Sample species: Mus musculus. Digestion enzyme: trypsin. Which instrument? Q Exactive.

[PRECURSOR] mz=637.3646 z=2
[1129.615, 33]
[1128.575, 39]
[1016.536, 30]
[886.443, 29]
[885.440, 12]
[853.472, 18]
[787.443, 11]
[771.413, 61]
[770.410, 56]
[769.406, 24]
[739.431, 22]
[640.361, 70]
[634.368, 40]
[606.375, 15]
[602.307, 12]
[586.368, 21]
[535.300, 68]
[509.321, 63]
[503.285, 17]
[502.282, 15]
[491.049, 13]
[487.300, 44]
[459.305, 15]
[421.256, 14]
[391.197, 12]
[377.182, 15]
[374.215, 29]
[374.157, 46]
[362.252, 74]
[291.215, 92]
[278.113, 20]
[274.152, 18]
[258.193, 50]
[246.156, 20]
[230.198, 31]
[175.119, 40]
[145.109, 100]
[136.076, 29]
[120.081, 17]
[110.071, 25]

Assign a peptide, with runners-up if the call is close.
[+144.1021]-LYNVMFAK[+144.1021]
Certainty: secure

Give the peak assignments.
145.11 → intact tag
291.22 → y1+
362.25 → y2+
640.36 → y4+
535.30 → b3+
509.32 → y3+
258.19 → b1+
634.37 → b4+
230.20 → a1+
1016.54 → y7+
136.08 → Y immonium
739.43 → y5+
278.11 → YN internal
853.47 → y6+
120.08 → F immonium
377.18 → YNV internal
606.38 → a4+
421.26 → b2+